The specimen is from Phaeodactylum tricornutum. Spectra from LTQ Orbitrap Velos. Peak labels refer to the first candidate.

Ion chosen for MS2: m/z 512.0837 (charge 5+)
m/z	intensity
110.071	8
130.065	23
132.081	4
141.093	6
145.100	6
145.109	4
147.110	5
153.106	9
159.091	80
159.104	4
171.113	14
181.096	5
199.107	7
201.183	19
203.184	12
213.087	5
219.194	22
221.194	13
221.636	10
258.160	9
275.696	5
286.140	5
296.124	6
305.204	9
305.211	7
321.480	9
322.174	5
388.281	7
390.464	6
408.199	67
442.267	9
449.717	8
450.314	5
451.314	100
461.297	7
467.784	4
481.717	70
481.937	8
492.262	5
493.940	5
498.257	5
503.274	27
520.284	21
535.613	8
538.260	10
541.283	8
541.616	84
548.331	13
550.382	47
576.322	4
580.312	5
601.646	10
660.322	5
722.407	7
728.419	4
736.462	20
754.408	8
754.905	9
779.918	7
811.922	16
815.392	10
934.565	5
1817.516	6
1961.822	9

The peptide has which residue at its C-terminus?
Lysine, symbol K.

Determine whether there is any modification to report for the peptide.
Yes. Mods: an iTRAQ 8-plex tag on the N-terminus, oxidation on M7, an iTRAQ 8-plex tag on K9 and an iTRAQ 8-plex tag on K15.

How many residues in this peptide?
It has 15 residues.

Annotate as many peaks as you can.
451.314 (y1), 550.382 (y2), 275.696 (y2++), 736.462 (y3), 934.565 (y5), 467.784 (y5++), 442.267 (b1), 221.636 (b1++), 322.174 (b4++), 815.392 (b6), 408.199 (b6++), 481.717 (b7++), 538.260 (b8++), 754.408 (b9++), 503.274 (b9+++), 811.922 (b10++), 541.616 (b10+++), 171.113 (int(PT-CO)), 181.096 (int(PT-H2O)), 199.107 (int(PT)), 213.087 (int(DP)), 548.331 (int(K(itraq8)D)), 110.071 (H immonium), 159.091 (W immonium), 305.211 (intact tag), 754.905 (b9++ iso1)

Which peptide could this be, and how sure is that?
(itraq8)-HGGSGDM(ox)LK(itraq8)DPTWVK(itraq8), probability 99%

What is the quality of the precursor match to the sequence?
Error in ppm: -4.4 (calculated m/z 512.0860).

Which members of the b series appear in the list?
b1, b4, b6, b7, b8, b9 and b10.

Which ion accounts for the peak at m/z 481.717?
m/z: 481.717 | Ion: b7++ | Description: the first 7 residues (HGGSGDM), charge 2+